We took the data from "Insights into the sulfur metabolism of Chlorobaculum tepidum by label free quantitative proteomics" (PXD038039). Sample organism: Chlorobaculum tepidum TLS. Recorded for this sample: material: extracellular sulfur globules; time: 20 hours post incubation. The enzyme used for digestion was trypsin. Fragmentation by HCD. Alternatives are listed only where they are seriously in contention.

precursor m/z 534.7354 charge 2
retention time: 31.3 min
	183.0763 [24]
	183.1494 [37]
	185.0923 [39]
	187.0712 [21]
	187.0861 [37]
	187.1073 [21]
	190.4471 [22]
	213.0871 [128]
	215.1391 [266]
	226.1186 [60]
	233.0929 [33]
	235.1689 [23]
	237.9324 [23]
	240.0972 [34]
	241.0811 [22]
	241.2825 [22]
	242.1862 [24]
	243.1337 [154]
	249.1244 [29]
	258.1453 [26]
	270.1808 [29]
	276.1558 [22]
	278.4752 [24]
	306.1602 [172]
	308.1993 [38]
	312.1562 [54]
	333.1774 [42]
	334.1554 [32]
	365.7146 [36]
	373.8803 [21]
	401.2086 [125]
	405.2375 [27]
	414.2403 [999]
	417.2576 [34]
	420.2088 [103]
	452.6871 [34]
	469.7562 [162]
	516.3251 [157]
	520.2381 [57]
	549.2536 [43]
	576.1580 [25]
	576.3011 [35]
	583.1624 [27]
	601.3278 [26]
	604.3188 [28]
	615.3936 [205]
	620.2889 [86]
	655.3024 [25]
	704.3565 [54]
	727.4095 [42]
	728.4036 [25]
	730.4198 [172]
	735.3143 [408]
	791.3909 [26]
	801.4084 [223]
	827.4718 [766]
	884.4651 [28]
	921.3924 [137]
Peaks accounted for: 276.16 [y2], 333.18 [y3], 420.21 [y4], 549.25 [y5], 620.29 [y6], 735.31 [y7], 921.39 [y8], 334.16 [b2], 258.15 [y2-H2O], 452.69 [y8-NH3 2+], 306.16 [a2]
Suggested sequence: FWDAESGEK - 0.99
Mods: none
Molecular formula: C48H65N11O17
Calculated monoisotopic mass: 1067.4560 Da
Precursor error: +0.2 ppm
Explained intensity: 20%
Cleavages seen: 7 of 8
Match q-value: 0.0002
Protein match: Phosphoribosylaminoimidazole-succinocarboxamide synthase (purC, Q8KDT4)
Neutral mass: 1067.456 Da
Residues whose order the peaks leave open: E8-K9